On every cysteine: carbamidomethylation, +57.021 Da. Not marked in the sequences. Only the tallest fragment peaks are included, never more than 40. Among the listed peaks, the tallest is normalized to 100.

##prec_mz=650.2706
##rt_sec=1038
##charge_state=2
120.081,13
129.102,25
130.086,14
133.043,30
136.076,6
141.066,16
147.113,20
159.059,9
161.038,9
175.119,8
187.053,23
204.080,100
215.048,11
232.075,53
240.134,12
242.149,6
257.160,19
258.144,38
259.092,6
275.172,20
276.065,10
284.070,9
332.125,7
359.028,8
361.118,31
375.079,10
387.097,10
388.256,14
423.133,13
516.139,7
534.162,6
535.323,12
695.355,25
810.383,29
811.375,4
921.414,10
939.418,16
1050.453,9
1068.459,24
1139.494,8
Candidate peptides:
1) CAEEN[+0.9840]CFIQK (0.99)
Chemical formula: C53H82N14O20S2; Calculated mass: 1298.5271 Da; Precursor mass error: -0.4 ppm; Matched intensity: 78%; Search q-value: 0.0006; Protein match: Complement C3 (C3, P01024); Observed mass: 1298.527 Da; Order not fixed by the main ion series: none
Fragment ions:
- a2, 204.080
- b2, 232.075
- y2-NH3, 258.144
- b3, 361.118
- a1, 133.043
- y6, 810.383
- y5, 695.355
- y1-H2O, 129.102
- y8, 1068.459
- y1, 147.113
- y2, 275.172
- y2-H2O, 257.160
- y7, 939.418
- y1-NH3, 130.086
- y3, 388.256
- int. N[+0.9840]CF, 423.133
- F immonium, 120.081
- y4, 535.323
- y7-H2O, 921.414
- int. N[+0.9840]C, 276.065
- y8-H2O, 1050.453
- y9, 1139.494
- int. IQ, 242.149
- int. EE, 259.092

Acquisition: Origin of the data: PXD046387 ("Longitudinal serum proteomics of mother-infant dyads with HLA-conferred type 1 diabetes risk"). Material from Homo sapiens was analysed. Sample conditions: material: serum; clinical group: HLA-conferred type 1 diabetes risk. Peptides were generated by digestion with trypsin. Fragmentation by HCD; spectra measured on Q Exactive HF.